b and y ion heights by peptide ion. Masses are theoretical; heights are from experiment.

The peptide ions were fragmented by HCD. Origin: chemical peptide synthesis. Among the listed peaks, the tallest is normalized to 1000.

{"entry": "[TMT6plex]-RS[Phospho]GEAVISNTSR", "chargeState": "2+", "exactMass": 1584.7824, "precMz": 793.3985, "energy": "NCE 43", "peakList": [[175.119,1000,"y1"],[262.151,300,"y2"],[363.199,140,"y3"],[386.271,490,"b1"],[455.223,120,"b6++"],[477.242,130,"y4"],[564.274,230,"y5"],[677.358,210,"y6"],[776.426,150,"y7"],[847.463,330,"y8"],[1033.527,360,"y10"]]}

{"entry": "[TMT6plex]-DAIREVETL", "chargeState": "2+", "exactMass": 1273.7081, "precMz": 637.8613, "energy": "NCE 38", "peakList": [[132.102,210,"y1"],[233.150,450,"y2"],[343.213,310,"b4++"],[345.197,500,"b1"],[362.192,20,"y3"],[407.735,400,"b5++"],[416.234,280,"b2"],[457.269,180,"b6++"],[521.790,1000,"b7++"],[529.318,390,"b3"],[572.314,380,"b8++"],[685.419,30,"b4"],[746.404,60,"y6"],[814.462,20,"b5"],[859.488,60,"y7"],[913.530,20,"b6"],[930.525,460,"y8"],[1042.573,60,"b7"],[1143.621,10,"b8"]]}

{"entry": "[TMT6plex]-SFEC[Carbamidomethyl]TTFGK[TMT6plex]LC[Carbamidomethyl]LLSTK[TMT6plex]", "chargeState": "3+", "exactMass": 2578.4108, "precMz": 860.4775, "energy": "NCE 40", "peakList": [[317.202,560,"b1"],[376.276,1000,"y1"],[464.271,290,"b2"],[477.323,440,"y2"],[564.355,720,"y3"],[593.313,450,"b3"],[677.440,460,"y4"],[739.462,150,"y9++"],[753.344,260,"b4"],[758.897,410,"b9++"],[790.524,240,"y5"],[812.997,70,"y10++"],[815.439,240,"b10++"],[854.392,210,"b5"],[895.455,380,"b11++"],[950.554,370,"y6"],[951.997,200,"b12++"],[994.060,70,"y13++"],[1008.539,140,"b13++"],[1052.055,70,"b14++"],[1058.581,70,"y14++"],[1063.638,260,"y7"],[1102.508,160,"b7"],[1159.529,140,"b8"]]}